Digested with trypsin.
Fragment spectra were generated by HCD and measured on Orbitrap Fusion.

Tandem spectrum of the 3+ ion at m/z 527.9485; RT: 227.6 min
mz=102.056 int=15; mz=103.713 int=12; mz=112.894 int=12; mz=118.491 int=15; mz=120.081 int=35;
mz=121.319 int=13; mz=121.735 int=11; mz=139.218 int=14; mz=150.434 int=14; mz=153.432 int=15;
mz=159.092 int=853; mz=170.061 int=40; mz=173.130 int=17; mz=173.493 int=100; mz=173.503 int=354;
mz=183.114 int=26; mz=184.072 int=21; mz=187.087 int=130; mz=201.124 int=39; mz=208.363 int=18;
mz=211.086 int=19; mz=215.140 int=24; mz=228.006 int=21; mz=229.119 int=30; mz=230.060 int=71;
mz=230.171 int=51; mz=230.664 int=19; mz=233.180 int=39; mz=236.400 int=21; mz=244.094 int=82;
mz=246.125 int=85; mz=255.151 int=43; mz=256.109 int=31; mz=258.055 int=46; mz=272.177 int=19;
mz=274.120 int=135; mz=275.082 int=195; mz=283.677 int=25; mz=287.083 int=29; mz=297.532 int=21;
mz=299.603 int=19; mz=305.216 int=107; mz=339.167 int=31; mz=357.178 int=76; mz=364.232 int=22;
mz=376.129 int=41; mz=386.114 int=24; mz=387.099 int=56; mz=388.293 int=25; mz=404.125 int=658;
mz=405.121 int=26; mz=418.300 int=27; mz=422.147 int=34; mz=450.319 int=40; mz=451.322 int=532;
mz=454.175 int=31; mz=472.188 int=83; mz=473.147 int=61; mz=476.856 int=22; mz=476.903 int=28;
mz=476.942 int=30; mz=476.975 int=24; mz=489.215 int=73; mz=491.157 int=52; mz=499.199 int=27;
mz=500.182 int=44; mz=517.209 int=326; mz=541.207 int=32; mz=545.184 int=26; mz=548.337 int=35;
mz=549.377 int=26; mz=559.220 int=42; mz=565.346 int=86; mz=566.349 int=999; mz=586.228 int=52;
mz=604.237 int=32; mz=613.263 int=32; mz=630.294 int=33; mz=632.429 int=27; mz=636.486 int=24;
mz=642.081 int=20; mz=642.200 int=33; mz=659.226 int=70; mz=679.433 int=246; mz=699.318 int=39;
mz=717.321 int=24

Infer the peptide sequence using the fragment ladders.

Precursor m/z = 527.9485, charge = 3+, neutral mass = 1580.824 Da.

Take water plus a proton (19.018) as the start and read the y series from the C-terminus:
y1 451.322: +432.304 = K(+304.21)
y2 566.349: +115.027 = D
y3 679.433: +113.084 = L/I
From the last y ion up to MH+: 902.40 = an unread stretch

The b ladder begins at 1.007 (a proton) and is read from the N-terminus:
b2 275.082: +274.075 = a mass that would fit C(+57.02) + N
b3 404.125: +129.043 = E
b4 517.209: +113.084 = L/I
b5 630.294: +113.085 = L/I
b6 717.321: +87.027 = S

Given the precursor mass, the b ion at 717.321 and the y ion at 679.433 break bonds that are 186.08 apart: W

Result: <274.075>ELLSWLDK[+304.2071], incomplete where a mass is shown. L is written for L/I.

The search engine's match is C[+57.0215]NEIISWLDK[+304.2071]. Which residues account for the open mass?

274.075 = C[+57.0215]N (calculated 274.074)
Its calculated mass is 1580.819 Da, and the precursor gives 1580.824.

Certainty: 0.99
Ion assignments: [(102.056, "immonium E"), (159.092, "immonium W"), (173.130, "int(IS-CO)"), (183.114, "int(IS-H2O)"), (201.124, "int(IS)"), (229.119, "int(LD)"), (244.094, "int(NE)"), (246.125, "int(SW-CO)"), (256.109, "int(SW-H2O)"), (258.055, "b2-NH3+"), (274.120, "int(SW)"), (275.082, "b2+"), (283.677, "y2++"), (305.216, "whole tag"), (339.167, "int(NEI-H2O)"), (357.178, "int(NEI)"), (376.129, "a3+"), (386.114, "b3-H2O+"), (387.099, "b3-NH3+"), (404.125, "b3+"), (451.322, "y1+"), (489.215, "a4+"), (499.199, "b4-H2O+"), (500.182, "b4-NH3+"), (517.209, "b4+"), (548.337, "y2-H2O+"), (566.349, "y2+"), (613.263, "b5-NH3+"), (630.294, "b5+"), (679.433, "y3+"), (699.318, "b6-H2O+"), (717.321, "b6+")]